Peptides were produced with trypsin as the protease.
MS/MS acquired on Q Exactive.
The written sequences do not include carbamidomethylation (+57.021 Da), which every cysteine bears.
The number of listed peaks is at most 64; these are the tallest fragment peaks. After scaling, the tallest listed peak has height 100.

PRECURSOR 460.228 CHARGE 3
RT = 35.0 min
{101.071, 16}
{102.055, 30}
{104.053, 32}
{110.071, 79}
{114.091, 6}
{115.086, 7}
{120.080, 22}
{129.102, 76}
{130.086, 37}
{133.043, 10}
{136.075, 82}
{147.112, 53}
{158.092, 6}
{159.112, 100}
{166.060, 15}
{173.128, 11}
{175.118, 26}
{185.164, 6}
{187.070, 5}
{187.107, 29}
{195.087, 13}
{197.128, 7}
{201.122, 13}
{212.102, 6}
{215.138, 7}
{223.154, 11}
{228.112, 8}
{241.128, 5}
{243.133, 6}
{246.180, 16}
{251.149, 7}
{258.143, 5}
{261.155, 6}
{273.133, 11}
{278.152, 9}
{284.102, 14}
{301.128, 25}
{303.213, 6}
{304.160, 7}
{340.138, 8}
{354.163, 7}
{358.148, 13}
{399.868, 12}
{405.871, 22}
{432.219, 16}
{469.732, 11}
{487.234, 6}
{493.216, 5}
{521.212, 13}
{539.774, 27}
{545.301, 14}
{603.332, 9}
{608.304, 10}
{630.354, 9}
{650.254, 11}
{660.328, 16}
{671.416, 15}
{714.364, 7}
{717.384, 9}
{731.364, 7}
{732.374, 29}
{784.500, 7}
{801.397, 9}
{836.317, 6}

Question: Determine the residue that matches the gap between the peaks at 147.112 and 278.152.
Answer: For a gap of 131.040, the match is methionine (M), with residue mass 131.040.

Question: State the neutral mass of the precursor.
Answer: (m/z − 1.00728) × 3 = 1377.662 Da.

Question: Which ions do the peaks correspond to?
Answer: {"imm(Y)": 136.075, "imm(H)": 110.071, "y(1)-H2O+": 129.102, "y(1)+": 147.112, "y(1)-NH3+": 130.086, "imm(M)": 104.053, "y(9)++": 539.774, "b(2)+": 301.128, "imm(F)": 120.080, "y(10)+++": 405.871, "imm(Q)": 101.071, "a(2)+": 273.133, "y(10)++": 608.304, "y(2)+": 278.152, "y(6)-NH3++": 354.163, "b(8)++": 487.234}

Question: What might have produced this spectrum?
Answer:
#1 YHTRPNFGQMK	near certain